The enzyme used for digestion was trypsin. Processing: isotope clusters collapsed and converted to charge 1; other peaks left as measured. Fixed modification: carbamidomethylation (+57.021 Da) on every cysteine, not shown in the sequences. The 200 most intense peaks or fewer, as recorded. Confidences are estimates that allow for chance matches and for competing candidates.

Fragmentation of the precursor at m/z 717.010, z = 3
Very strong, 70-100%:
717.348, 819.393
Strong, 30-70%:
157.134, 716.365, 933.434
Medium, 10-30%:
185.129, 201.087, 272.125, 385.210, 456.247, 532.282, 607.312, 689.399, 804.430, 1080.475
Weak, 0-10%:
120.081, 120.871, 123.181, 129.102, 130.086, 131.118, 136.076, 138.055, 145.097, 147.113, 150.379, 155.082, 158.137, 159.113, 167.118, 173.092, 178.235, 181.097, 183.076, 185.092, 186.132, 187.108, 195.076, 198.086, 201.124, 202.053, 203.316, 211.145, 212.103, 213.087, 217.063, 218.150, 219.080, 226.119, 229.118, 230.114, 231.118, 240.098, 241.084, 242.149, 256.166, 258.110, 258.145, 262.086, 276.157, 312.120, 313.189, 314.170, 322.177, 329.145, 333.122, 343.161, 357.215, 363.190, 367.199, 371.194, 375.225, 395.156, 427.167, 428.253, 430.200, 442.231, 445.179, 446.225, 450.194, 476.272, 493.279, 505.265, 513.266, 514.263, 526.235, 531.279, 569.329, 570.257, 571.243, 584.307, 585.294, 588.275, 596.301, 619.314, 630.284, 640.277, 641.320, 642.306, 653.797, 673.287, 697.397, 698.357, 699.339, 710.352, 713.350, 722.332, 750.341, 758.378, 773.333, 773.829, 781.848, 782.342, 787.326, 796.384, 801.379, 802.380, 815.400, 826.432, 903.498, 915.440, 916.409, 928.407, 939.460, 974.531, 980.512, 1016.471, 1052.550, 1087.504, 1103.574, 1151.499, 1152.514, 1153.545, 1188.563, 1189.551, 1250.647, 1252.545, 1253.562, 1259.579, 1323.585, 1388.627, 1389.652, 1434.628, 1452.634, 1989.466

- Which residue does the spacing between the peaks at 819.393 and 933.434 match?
  The difference is 114.041, which corresponds to asparagine (N), residue mass 114.043.

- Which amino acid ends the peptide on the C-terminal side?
  K (lysine).

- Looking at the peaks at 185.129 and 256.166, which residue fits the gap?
  The two peaks differ by 71.037; this matches alanine (A), residue mass 71.037.

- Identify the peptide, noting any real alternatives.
  ALAEAIQEATAM[Oxidation]NPDMTVEK
Certainty: 0.99

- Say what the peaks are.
  147.113: y1+, 276.157: y2+, 375.225: y3+, 476.272: y4+, 607.312: y5+, 722.332: y6+, 819.393: y7+, 933.434: y8+, 1080.475: y9+, 1151.499: y10+, 1252.545: y11+, 1323.585: y12+, 1452.634: y13+, 185.129: b2+, 256.166: b3+, 385.210: b4+, 456.247: b5+, 569.329: b6+, 697.397: b7+, 826.432: b8+, 129.102: y1-H2O+, 130.086: y1-NH3+, 258.145: y2-H2O+, 357.215: y3-H2O+, 801.379: y7-H2O+, 916.409: y8-NH3+, 1016.471: y9-CH4SO+, 1087.504: y10-CH4SO+, 1188.563: y11-CH4SO+, 653.797: y12-NH3++, 1434.628: y13-H2O+, 781.848: y14-H2O++, 782.342: y14-NH3++, 167.118: b2-H2O+, 367.199: b4-H2O+, 980.512: b10-H2O+, 157.134: a2+, 428.253: a5+, 145.097: internal-AT-CO, 155.082: internal-AT-H2O, 173.092: internal-AT, 183.076: internal-AE-H2O, 185.092: internal-PD-CO, 201.087: internal-AE, 201.124: internal-TV, 212.103: internal-NP, 213.087: internal-PD, 219.080: internal-AM[Oxidation], 229.118: internal-VE, 230.114: internal-QE-CO, 240.098: internal-QE-H2O, 242.149: internal-IQ, 258.110: internal-QE, 262.086: internal-M[Oxidation]N, 272.125: internal-AEA, 313.189: internal-AIQ, 314.170: internal-LAE, 329.145: internal-QEA, 333.122: internal-AM[Oxidation]N, 371.194: internal-IQE, 442.231: internal-EAIQ, 673.287: internal-PDMTVE, 158.137: a2+ M+1, 186.132: b2+ M+1, 231.118: internal-QE-CO M+1

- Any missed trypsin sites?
  Zero.